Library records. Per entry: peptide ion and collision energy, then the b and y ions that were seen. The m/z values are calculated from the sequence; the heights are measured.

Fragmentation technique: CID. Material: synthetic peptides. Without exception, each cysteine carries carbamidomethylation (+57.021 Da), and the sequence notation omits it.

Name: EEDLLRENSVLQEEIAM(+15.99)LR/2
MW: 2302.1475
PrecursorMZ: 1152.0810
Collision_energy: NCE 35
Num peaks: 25
619.3596 9 y5
748.4022 12 y6
756.3887 9 b6
852.4409 6 y14^2
877.4448 6 y7
885.4312 9 b7
934.9655 6 b16^2
965.5250 100 y16^2
999.4742 6 b8
1005.5034 9 y8
1023.0384 66 y17^2
1086.5062 6 b9
1087.5597 44 y18^2
1118.5874 9 y9
1185.5746 6 b10
1217.6559 3 y10
1298.6587 9 b11
1304.6879 6 y11
1418.7308 12 y12
1426.7173 6 b12
1547.7734 6 y13
1555.7599 16 b13
1684.8025 22 b14
1797.8865 6 b15
1868.9236 3 b16

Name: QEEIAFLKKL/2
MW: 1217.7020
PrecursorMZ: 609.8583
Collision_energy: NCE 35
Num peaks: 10
260.1969 50 y2
388.2918 25 y3
501.3759 50 y4
544.3110 100 b9^2
545.8290 25 y9^2
648.4443 50 y5
719.4814 75 y6
831.4247 25 b7
832.5655 25 y7
961.6081 25 y8

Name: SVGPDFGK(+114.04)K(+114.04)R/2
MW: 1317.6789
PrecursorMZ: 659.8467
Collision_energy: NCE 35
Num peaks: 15
417.2568 7 y2
432.2459 5 y5^2
456.2089 4 b5
489.7594 3 y6^2
538.2858 24 y7^2
566.7965 100 y8^2
603.2773 28 b6
616.3307 4 y9^2
716.4162 18 y4
863.4846 16 y5
902.4366 3 b8
978.5115 2 y6
1075.5643 1 y7
1132.5858 4 y8
1144.5746 2 b9

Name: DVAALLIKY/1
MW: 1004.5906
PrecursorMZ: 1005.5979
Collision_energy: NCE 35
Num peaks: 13
286.1397 2 b3
310.1761 4 y2
357.1768 11 b4
423.2602 8 y3
470.2609 39 b5
536.3442 9 y4
583.3450 100 b6
649.4283 4 y5
696.4291 45 b7
720.4655 5 y6
791.5026 4 y7
824.5240 8 b8
890.5710 6 y8

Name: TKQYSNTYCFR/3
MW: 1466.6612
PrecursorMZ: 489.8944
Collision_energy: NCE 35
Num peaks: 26
175.1190 3 y1
230.1499 15 b2
241.6126 7 y3^2
304.6556 5 b5^2
322.1874 17 y2
323.1443 22 y4^2
358.2085 5 b3
361.6770 8 b6^2
373.6682 22 y5^2
412.2009 25 b7^2
430.6896 12 y6^2
474.2056 14 y7^2
482.2180 100 y3
521.2719 14 b4
555.7373 7 y8^2
573.7479 3 b9^2
608.3038 12 b5
619.7666 20 y9^2
645.2814 68 y4
647.2820 5 b10^2
683.8141 3 y10^2
722.3468 17 b6
746.3290 15 y5
823.3945 14 b7
860.3719 3 y6
986.4578 2 b8

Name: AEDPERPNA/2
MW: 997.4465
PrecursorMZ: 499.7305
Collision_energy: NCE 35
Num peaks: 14
201.0870 36 b2
301.1506 33 y3
316.1139 60 b3
342.1772 24 y6^2
399.6907 72 y7^2
413.1667 2 b4
455.2067 23 b8^2
457.2518 9 y4
464.2120 5 y8^2
542.2093 6 b5
586.2944 4 y5
683.3471 100 y6
698.3104 38 b6
798.3741 81 y7

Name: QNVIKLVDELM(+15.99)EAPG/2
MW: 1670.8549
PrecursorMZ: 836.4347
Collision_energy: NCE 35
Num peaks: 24
342.1772 1 b3
455.2613 2 b4
520.2072 3 y5
583.3562 2 b5
633.2913 2 y6
650.3525 3 b11^2
696.4403 4 b6
714.8738 14 b12^2
750.3923 100 b13^2
762.3339 8 y7
772.4055 15 y14^2
795.5087 23 b7
798.9187 13 b14^2
877.3608 2 y8
910.5356 5 b8
976.4292 2 y9
1039.5782 6 b9
1089.5133 1 y10
1152.6624 11 b10
1217.6083 2 y11
1299.6978 4 b11
1428.7402 6 b12
1429.7607 3 y13
1499.7775 55 b13

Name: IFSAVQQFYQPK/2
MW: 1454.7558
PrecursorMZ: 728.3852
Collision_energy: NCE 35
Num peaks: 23
244.1656 42 y2
261.1598 9 b2
348.1918 6 b3
372.2242 31 y3
405.7109 8 y6^2
419.2289 5 b4
469.7402 4 y7^2
518.2973 22 b5
519.2744 10 y8^2
535.2875 38 y4
598.3090 28 y10^2
646.3559 15 b6
671.8431 13 y11^2
682.3559 40 y5
774.4145 15 b7
810.4145 47 y6
921.4828 31 b8
938.4730 100 y7
1037.5415 32 y8
1084.5463 43 b9
1108.5786 16 y9
1195.6106 62 y10
1212.6047 89 b10